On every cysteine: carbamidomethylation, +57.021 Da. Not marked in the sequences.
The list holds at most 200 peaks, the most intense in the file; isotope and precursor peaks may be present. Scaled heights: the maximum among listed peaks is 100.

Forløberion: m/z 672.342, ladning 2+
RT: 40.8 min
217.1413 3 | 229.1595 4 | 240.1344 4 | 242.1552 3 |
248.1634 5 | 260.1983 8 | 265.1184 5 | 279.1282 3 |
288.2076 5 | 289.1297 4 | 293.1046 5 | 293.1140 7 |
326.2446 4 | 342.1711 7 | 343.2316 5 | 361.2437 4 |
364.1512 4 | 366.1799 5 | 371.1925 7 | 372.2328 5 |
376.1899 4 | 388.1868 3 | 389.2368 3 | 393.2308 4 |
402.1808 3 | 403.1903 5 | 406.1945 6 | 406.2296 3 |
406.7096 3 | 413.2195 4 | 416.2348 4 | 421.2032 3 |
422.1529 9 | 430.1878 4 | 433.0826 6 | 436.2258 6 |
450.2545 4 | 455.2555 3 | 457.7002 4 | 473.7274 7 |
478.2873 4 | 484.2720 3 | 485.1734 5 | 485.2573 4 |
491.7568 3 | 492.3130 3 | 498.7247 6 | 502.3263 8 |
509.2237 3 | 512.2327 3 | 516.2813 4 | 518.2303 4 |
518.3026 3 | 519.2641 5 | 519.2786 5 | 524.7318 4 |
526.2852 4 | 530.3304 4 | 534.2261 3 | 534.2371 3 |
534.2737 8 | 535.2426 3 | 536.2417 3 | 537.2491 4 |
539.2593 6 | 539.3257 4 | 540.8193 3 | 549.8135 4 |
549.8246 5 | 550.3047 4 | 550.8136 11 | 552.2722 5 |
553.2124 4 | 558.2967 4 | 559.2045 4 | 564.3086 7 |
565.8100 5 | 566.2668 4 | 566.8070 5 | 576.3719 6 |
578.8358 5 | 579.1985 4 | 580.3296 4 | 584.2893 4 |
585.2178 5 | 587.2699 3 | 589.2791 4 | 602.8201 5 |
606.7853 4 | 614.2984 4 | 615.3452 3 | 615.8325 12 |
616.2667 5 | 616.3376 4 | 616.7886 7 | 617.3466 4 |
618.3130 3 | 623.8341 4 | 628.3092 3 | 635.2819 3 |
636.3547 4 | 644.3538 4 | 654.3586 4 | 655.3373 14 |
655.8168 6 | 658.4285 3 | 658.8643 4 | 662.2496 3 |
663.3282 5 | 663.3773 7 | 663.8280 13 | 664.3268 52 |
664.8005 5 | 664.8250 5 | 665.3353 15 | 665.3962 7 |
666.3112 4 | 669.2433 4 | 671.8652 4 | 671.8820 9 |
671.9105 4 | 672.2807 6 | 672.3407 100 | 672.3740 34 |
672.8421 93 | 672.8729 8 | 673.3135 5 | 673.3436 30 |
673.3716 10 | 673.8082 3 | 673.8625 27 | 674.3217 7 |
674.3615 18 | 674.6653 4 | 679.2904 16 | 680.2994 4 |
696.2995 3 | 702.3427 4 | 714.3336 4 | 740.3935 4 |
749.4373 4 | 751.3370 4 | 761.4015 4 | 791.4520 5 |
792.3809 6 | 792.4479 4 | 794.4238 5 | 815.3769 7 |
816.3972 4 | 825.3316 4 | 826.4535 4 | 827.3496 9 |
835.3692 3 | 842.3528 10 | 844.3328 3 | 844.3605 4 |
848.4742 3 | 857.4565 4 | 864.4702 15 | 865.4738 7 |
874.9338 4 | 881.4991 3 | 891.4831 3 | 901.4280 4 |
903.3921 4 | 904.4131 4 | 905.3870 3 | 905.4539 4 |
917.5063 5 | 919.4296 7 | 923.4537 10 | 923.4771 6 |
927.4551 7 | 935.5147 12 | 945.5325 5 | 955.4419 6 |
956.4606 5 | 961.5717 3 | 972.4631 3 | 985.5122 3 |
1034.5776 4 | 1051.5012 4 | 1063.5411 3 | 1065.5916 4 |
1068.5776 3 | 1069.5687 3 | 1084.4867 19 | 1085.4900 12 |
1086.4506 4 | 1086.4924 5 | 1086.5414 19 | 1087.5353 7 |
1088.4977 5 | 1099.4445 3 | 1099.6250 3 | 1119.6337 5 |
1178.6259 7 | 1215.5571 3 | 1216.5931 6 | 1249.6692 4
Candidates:
  KEYEEYLELK | firm
PTMs: none; Chemical formula: C62H94N12O21; Calculated mass: 1342.6656 Da; Bonds covered: 7 of 9; Measured neutral mass: 1342.669 Da; Order not fixed by the main ion series: K1-E2, L9-K10
Identified fragments:
mz,ion
240.1344,b2-H2O
260.1983,y2
389.2368,y3
421.2032,b3
502.3263,y4
534.2371,b8-NH3++
535.2426,internal EEYL
585.2178,internal YEEY
663.3282,p-H2O++
663.8280,p-NH3++
665.3962,y5
672.3407,p++
672.8421,p++ 13C
673.3436,p++ 13C2
679.2904,b5
680.2994,b5 13C
794.4238,y6
825.3316,b6-NH3
842.3528,b6
905.4539,y7-H2O
923.4771,y7
927.4551,a7
955.4419,b7
1084.4867,b8
1085.4900,b8 13C
1086.4924,b8 13C2
1086.5414,y8
1087.5353,y8 13C

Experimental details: The sample was sourced from Adineta vaga. Bdelloid rotifer Adineta vaga was exposed to X-ray radiation and its soluble proteome was compared with non-irradiated animals at several times after irradiation. The aim was to find proteins induced by ionizing radiation, such as a horizontally acquired DNA ligase. Sample details: material: whole animal soluble protein extract. Protease used: trypsin. Which instrument? timsTOF Pro.